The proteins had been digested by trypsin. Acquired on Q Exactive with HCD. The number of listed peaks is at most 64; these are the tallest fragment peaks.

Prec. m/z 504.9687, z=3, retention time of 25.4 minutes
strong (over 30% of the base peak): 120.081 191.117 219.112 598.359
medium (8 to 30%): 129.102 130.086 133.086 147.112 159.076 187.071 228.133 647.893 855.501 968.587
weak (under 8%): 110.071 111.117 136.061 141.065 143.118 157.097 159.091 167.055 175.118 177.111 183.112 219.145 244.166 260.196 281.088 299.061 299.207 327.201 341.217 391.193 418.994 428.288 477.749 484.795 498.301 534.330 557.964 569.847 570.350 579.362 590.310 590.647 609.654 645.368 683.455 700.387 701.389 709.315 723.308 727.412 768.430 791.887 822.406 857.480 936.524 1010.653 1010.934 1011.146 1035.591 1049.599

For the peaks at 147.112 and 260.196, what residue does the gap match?
With a residue mass of 113.084, leucine or isoleucine (L/I) matches the gap of 113.084.

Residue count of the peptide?
Length: 15 residues.

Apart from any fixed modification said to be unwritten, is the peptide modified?
No, there is none to report.

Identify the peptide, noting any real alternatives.
* AFVGAVLGDRVPALK 0.99

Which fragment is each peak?
120.08 [Imm-F], 191.12 [a2], 219.11 [b2], 598.36 [y12²⁺], 647.89 [y13²⁺], 228.13 [internal VGA], 147.11 [y1], 129.10 [y1-H2O], 855.50 [y8], 968.59 [y9], 130.09 [y1-NH3], 428.29 [y4], 157.10 [internal VG], 534.33 [y10²⁺], 260.20 [y2], 570.35 [y11²⁺ M+1], 569.85 [y11²⁺], 341.22 [internal GAVL], 484.80 [y9²⁺], 327.20 [internal VGAV], 683.46 [y6]